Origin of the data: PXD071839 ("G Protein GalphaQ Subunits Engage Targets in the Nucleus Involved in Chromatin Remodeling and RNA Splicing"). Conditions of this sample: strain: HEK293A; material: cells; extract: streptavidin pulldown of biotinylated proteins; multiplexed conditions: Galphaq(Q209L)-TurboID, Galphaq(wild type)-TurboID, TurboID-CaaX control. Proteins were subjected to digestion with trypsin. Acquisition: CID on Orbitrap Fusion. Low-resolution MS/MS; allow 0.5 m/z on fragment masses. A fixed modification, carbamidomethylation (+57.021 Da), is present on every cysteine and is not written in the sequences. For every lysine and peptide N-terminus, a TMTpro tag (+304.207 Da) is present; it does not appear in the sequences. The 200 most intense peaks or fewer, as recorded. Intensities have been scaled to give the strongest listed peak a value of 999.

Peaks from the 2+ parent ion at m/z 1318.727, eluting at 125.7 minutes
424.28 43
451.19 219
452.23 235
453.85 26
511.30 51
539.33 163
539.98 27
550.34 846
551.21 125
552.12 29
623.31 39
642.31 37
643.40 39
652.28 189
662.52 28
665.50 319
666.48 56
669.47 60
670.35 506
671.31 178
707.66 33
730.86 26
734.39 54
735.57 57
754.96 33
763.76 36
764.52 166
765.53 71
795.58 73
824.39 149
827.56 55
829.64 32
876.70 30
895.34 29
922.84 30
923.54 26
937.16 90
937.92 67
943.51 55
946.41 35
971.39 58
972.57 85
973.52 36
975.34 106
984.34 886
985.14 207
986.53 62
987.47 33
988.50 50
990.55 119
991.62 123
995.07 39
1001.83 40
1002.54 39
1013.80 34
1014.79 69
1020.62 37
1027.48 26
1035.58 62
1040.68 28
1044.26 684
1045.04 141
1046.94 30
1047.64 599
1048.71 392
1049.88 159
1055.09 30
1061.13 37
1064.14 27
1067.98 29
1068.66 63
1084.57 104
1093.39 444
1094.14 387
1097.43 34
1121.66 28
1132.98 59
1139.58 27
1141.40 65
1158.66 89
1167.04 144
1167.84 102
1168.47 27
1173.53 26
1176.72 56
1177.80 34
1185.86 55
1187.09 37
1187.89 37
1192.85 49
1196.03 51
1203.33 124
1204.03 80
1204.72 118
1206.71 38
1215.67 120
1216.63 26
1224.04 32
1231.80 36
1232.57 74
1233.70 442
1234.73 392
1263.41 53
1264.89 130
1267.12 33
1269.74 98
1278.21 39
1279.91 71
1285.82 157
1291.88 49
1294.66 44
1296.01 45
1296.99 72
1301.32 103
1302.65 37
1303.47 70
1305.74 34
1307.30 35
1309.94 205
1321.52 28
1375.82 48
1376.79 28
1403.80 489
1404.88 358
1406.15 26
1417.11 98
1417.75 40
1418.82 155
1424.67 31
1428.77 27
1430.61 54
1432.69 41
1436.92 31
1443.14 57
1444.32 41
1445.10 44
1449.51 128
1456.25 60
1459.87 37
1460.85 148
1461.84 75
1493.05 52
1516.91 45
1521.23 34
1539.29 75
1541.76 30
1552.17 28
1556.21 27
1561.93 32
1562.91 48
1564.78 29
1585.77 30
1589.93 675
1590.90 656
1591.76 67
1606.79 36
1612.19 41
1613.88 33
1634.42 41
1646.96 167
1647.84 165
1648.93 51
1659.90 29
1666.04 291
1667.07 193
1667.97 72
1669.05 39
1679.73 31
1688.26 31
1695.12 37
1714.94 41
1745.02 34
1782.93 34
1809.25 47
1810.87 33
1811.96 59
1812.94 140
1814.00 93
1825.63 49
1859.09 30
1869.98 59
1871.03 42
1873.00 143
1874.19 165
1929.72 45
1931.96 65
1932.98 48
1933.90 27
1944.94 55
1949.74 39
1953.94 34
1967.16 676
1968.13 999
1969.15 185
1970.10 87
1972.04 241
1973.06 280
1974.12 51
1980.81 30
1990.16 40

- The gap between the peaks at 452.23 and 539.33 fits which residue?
  The interval measures 87.10 and matches serine (S), residue mass 87.03.

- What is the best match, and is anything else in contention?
  FSMPGFKGEGPEVDVK - confident, 99%

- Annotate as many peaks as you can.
  1968.13 y(13) 13C, 984.34 y(13)^2, 550.34 y(2), 1044.26 b(14)^2, 1967.16 y(13), 1589.93 b(9), 1590.90 b(9) 13C, 1047.64 y(7), 670.35 b(3), 1403.80 b(7), 1093.39 y(15)^2, 1233.70 y(9), 1234.73 y(9) 13C, 1048.71 y(7) 13C, 1404.88 b(7) 13C, 665.50 y(3), 1666.04 y(10), 1973.06 b(13) 13C, 1972.04 b(13), 452.23 b(1), 451.19 y(1), 1309.94 parent-18^2, 1667.07 y(10) 13C, 652.28 b(3)-18, 671.31 b(3) 13C, 1646.96 b(10), 764.52 y(4), 1647.84 b(10) 13C, 1874.19 b(12) 13C, 539.33 b(2), 824.39 b(5), 1460.85 b(8), 1873.00 b(12), 1812.94 y(11), 551.21 y(2) 13C, 1215.67 y(9)-18, 990.55 y(6), 1814.00 y(11) 13C, 937.16 b(12)^2, 1158.66 y(8)-18, 972.57 y(6)-18, 1461.84 b(8) 13C, 765.53 y(4) 13C, 1869.98 y(12), 666.48 y(3) 13C, 1176.72 y(8), 943.51 a(6), 511.30 a(2), 1375.82 a(7), 424.28 a(1), 1871.03 y(12) 13C, 642.31 a(3), 1177.80 y(8) 13C

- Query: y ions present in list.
  y1, y2, y3, y4, y6, y7, y8, y9, y10, y11, y12, y13 and y15.

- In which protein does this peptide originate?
  Neuroblast differentiation-associated protein AHNAK (AHNAK, Q09666), residues 1390 to 1405.